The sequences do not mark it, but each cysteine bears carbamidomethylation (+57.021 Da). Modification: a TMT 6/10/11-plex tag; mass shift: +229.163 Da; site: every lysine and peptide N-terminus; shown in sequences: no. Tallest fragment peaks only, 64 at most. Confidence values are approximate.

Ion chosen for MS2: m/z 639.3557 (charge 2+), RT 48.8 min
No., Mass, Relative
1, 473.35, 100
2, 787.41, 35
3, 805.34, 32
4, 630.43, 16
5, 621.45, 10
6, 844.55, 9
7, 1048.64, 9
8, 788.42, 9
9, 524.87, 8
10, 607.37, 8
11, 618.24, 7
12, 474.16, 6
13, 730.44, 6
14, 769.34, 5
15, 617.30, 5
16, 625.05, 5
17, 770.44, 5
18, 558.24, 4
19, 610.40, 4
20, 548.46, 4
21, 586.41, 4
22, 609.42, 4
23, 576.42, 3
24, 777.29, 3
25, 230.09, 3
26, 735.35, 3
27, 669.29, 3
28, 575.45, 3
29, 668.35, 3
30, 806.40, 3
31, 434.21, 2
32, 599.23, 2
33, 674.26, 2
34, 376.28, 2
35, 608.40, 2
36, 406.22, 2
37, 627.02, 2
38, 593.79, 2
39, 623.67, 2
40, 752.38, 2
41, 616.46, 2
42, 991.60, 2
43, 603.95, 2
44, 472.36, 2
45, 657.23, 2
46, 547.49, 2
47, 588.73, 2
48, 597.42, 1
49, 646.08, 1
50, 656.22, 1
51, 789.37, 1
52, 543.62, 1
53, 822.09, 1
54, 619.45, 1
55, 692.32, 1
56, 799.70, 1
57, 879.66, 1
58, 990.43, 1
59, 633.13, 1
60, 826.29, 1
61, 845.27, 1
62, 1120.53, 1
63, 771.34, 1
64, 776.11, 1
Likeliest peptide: GWAWDGK (0.65)
Measured neutral mass: 1276.697 Da
Ion assignments:
376.28 y1
473.35 b2
474.16 b2+i
548.46 y3
630.43 precursor-H2O^2
730.44 b4
805.34 y5
806.40 y5+i

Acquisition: Material from Homo sapiens was analysed. The sample: fraction: 18. Protease: trypsin. The fragmentation method was CID, and the measurements were made on Orbitrap Fusion Lumos. Fragment masses are of low resolution, good to about 0.5 m/z.